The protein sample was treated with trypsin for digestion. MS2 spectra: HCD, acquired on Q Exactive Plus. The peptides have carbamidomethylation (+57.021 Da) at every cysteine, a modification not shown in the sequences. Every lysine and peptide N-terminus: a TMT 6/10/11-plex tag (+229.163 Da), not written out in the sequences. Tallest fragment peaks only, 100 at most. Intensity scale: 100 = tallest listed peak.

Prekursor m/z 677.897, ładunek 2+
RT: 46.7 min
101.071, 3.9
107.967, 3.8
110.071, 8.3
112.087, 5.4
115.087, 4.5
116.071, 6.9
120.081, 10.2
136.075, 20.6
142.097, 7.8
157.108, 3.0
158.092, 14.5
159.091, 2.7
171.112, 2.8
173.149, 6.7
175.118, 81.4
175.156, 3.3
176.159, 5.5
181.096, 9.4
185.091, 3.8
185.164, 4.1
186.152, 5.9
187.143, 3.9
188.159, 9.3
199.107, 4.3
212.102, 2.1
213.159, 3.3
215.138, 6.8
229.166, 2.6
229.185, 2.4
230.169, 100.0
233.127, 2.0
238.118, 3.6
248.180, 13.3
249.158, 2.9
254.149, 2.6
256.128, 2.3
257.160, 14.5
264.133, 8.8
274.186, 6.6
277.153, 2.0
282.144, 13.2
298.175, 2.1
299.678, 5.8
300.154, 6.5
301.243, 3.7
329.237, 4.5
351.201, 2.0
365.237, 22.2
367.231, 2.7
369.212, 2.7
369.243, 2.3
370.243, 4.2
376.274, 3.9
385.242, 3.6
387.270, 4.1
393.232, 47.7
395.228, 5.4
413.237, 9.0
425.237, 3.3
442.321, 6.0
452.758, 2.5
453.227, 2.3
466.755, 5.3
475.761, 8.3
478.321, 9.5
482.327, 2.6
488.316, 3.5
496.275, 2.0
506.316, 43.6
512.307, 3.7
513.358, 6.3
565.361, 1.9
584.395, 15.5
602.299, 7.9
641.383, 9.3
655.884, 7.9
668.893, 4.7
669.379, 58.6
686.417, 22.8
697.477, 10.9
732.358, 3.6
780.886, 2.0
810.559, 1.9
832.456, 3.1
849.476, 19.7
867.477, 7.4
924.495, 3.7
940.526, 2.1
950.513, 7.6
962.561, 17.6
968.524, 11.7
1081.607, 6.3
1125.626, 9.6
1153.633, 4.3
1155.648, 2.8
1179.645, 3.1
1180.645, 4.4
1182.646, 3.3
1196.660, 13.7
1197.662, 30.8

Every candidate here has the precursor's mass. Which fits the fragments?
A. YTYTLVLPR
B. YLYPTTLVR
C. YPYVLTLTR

YLYPTTLVR, listed as B.

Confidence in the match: 0.99
Matched peaks:
* 112.087 = imm. R-NH3
* 136.075 = imm. Y
* 157.108 = y1-H2O
* 158.092 = y1-NH3
* 171.112 = internal PT-CO
* 175.118 = y1
* 181.096 = internal PT-H2O
* 185.164 = internal LV-CO
* 187.143 = internal TL-CO
* 199.107 = internal PT
* 213.159 = internal LV
* 215.138 = internal TL
* 230.169 = intact tag
* 249.158 = internal LY-CO
* 257.160 = y2-NH3
* 274.186 = y2
* 277.153 = internal LY
* 282.144 = internal PTT-H2O
* 300.154 = internal PTT
* 365.237 = a1
* 370.243 = y3-NH3
* 387.270 = y3
* 393.232 = b1
* 413.237 = internal PTTL
* 478.321 = a2
* 488.316 = y4
* 506.316 = b2
* 512.307 = internal PTTLV
* 641.383 = a3
* 668.893 = parent-H2O^2+
* 669.379 = b3
* 686.417 = y6
* 832.456 = y7-NH3
* 849.476 = y7
* 867.477 = b5
* 940.526 = a6
* 950.513 = b6-H2O
* 962.561 = y8
* 968.524 = b6
* 1081.607 = b7